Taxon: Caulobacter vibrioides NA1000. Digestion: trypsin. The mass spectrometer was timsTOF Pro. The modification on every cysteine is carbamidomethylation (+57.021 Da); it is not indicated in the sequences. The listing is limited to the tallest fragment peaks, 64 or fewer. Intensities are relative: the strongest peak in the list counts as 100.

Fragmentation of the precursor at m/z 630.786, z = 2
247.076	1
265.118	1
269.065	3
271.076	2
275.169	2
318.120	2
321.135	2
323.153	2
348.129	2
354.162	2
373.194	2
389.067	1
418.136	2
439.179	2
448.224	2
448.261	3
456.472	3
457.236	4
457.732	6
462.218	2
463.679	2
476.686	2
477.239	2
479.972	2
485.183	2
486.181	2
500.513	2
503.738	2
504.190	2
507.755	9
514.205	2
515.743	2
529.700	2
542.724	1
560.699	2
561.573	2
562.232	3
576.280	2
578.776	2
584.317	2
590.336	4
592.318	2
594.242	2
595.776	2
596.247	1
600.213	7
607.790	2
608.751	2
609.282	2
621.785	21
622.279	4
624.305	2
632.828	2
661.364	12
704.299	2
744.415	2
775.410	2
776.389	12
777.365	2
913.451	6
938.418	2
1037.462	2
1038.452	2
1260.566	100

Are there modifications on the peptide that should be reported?
Yes, the peptide is modified: deamidation on N5.

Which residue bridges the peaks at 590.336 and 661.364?
Subtraction gives 71.028, which matches the residue mass of alanine (A) (71.037).

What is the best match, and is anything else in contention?
DMTHN(deam)AISNTR
Match confidence: secure, 99%

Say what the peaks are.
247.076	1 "b2"
265.118	1 "n/a"
269.065	3 "n/a"
271.076	2 "n/a"
275.169	2 "n/a"
318.120	2 "n/a"
321.135	2 "n/a"
323.153	2 "n/a"
348.129	2 "b3"
354.162	2 "n/a"
373.194	2 "n/a"
389.067	1 "n/a"
418.136	2 "n/a"
439.179	2 "n/a"
448.224	2 "y8-H2O++"
448.261	3 "n/a"
456.472	3 "n/a"
457.236	4 "y8++"
457.732	6 "n/a"
462.218	2 "n/a"
463.679	2 "n/a"
476.686	2 "n/a"
477.239	2 "y4"
479.972	2 "n/a"
485.183	2 "b4"
486.181	2 "n/a"
500.513	2 "n/a"
503.738	2 "n/a"
504.190	2 "n/a"
507.755	9 "y9++"
514.205	2 "n/a"
515.743	2 "n/a"
529.700	2 "n/a"
542.724	1 "n/a"
560.699	2 "n/a"
561.573	2 "n/a"
562.232	3 "n/a"
576.280	2 "n/a"
578.776	2 "n/a"
584.317	2 "n/a"
590.336	4 "y5"
592.318	2 "n/a"
594.242	2 "n/a"
595.776	2 "n/a"
596.247	1 "n/a"
600.213	7 "b5"
607.790	2 "n/a"
608.751	2 "n/a"
609.282	2 "n/a"
621.785	21 "p-H2O++"
622.279	4 "p-NH3++"
624.305	2 "n/a"
632.828	2 "n/a"
661.364	12 "y6"
704.299	2 "n/a"
744.415	2 "n/a"
775.410	2 "n/a"
776.389	12 "y7"
777.365	2 "n/a"
913.451	6 "y8"
938.418	2 "n/a"
1037.462	2 "n/a"
1038.452	2 "n/a"
1260.566	100 "p"

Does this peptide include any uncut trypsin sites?
Missed cleavages: none.